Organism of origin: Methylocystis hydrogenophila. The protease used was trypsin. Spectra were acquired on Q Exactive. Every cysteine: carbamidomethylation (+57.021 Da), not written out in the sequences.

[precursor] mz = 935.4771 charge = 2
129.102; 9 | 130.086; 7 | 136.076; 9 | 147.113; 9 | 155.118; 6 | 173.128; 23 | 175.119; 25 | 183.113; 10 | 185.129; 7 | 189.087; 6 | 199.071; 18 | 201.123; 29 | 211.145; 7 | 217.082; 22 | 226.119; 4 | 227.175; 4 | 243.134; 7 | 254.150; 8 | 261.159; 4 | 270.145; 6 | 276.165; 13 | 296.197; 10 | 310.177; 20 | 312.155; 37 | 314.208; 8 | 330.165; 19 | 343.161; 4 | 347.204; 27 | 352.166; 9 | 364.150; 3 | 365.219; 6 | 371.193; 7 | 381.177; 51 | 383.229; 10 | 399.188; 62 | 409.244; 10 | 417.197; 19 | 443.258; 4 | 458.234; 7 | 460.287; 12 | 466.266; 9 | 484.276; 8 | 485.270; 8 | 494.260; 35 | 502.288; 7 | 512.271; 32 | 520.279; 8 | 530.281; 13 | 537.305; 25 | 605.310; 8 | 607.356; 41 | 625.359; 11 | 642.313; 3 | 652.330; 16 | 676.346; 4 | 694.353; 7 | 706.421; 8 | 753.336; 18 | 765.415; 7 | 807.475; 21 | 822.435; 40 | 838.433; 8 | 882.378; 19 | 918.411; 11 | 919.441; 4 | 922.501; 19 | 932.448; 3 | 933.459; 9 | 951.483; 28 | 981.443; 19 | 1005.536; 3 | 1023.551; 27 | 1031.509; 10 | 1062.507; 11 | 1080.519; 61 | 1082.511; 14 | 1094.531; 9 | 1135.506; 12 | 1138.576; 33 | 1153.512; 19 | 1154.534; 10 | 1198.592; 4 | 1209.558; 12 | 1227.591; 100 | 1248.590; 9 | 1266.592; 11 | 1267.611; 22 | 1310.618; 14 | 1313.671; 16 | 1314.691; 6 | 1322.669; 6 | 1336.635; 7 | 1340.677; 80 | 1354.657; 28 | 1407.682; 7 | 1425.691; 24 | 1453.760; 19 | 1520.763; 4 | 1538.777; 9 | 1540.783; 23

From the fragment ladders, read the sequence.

Precursor m/z 935.4771 at 2+ works out to 1868.940 Da neutral mass.

Series: y; read from: C-terminus; start: water plus a proton (19.018):
y1 147.113: +128.095 = K
y2 310.177: +163.064 = Y
y3 409.244: +99.067 = V
y4 537.305: +128.061 = Q
y5 652.330: +115.025 = D
y6 765.415: +113.085 = L/I
y7 822.435: +57.020 = G
y8 951.483: +129.048 = E
y9 1080.519: +129.036 = E
y10 1227.591: +147.072 = F
y11 1340.677: +113.086 = L/I
y12 1453.760: +113.083 = L/I
y13 1540.783: +87.023 = S
What remains between the final y ion and the whole peptide (MH+)? 329.16 = a gap, left open

b series, N-terminal end first, starting from the mass of a proton (1.007):
b2 217.082: +216.075 = tentatively D + T, or E + S, order unknown
b3 330.165: +113.083 = L/I
b4 417.197: +87.032 = S
b5 530.281: +113.084 = L/I

These steps get as far as [216.075]LSLLFEEGLDQVYK, leaving the gaps open. Leu and Ile weigh the same, so both are written L.

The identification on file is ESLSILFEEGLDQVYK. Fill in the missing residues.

The gap of 216.075 is ES, calculated 216.075.
Calculated mass 1868.941 Da; observed 1868.940 Da.

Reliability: very strong
Assigned peaks:
147.113,y1
310.177,y2
409.244,y3
537.305,y4
652.330,y5
765.415,y6
822.435,y7
951.483,y8
1080.519,y9
1227.591,y10
1340.677,y11
1453.760,y12
1540.783,y13
217.082,b2
330.165,b3
417.197,b4
530.281,b5
129.102,y1-H2O
130.086,y1-NH3
520.279,y4-NH3
933.459,y8-H2O
1062.507,y9-H2O
1322.669,y11-H2O
199.071,b2-H2O
312.155,b3-H2O
399.188,b4-H2O
512.271,b5-H2O
625.359,b6-H2O
189.087,a2
502.288,a5
173.128,int. SL-CO
183.113,int. SL-H2O
201.123,int. SL
227.175,int. IL
261.159,int. LF
296.197,int. LSI-H2O
314.208,int. LSI
343.161,int. DQV
136.076,Y immonium